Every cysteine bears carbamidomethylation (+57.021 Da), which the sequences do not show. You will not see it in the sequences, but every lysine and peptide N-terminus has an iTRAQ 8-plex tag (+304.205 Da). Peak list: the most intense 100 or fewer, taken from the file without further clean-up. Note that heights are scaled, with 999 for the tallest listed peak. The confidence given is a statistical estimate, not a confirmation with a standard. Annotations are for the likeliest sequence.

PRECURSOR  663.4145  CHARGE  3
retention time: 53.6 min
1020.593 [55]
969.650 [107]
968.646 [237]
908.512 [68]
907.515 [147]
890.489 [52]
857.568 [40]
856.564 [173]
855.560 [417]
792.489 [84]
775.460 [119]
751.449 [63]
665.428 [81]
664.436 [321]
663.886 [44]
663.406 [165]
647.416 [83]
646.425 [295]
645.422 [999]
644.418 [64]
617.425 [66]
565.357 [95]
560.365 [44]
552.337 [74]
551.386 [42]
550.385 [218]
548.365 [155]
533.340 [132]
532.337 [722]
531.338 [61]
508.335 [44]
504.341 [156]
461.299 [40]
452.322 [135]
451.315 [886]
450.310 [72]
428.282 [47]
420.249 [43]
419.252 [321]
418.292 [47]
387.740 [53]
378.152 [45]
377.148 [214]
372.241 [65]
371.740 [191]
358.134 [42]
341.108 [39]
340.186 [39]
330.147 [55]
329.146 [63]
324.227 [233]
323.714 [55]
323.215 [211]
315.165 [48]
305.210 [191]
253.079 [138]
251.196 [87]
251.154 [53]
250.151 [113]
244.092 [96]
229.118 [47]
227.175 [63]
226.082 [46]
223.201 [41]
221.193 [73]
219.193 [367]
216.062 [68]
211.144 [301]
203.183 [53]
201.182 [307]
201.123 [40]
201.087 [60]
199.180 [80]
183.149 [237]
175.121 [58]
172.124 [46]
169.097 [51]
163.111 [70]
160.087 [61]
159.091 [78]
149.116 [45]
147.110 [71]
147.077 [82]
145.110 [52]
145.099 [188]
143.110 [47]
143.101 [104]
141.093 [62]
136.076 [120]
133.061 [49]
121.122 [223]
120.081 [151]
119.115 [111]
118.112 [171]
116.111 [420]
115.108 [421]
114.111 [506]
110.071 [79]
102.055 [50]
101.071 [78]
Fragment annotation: 451.315 y1 +K, 550.385 y2 +V, 792.489 y4 +QN, 907.515 y5 +D, 1020.593 y6 +L, 419.252 b1 +N, 532.337 b2 +I, 645.422 b3 +I, 855.560 b5 +PI, 968.646 b6 +L, 775.460 y4-NH3, 890.489 y5-NH3, 504.341 a2, 617.425 a3, 183.149 internal IP-CO, 199.180 internal II-CO, 201.123 internal LD-CO, 211.144 internal IP, 227.175 internal II, 229.118 internal LD, 244.092 internal DQ, 324.227 internal IIP, 358.134 internal DQN, 552.337 internal PILLD, 101.071 imm Q, 305.210 intact tag, 114.111 reporter ion, 115.108 reporter ion, 116.111 reporter ion, 118.112 reporter ion, 119.115 reporter ion, 121.122 reporter ion, 452.322 y1 13C, 533.340 b2 13C, 551.386 y2 13C, 646.425 b3 13C, 856.564 b5 13C, 857.568 b5 13C2, 908.512 y5 13C, 969.650 b6 13C
Plausible peptides:
1. NIIPILLDQNVK, almost certain, 99%
Modifications: only the fixed ones
Error: -3.7 ppm
Share of listed intensity explained: 62%
Bonds covered: 9 of 11
Residues whose order the peaks leave open: P4-I5, Q9-N10

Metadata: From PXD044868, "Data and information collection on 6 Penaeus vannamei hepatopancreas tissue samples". The sample comes from Penaeus vannamei. Sample conditions: material: hepatopancreas; treatment: white spot syndrome virus infection; time: 12 h post infection. Cleavage enzyme: trypsin. Mass spectrometer used: Q Exactive HF.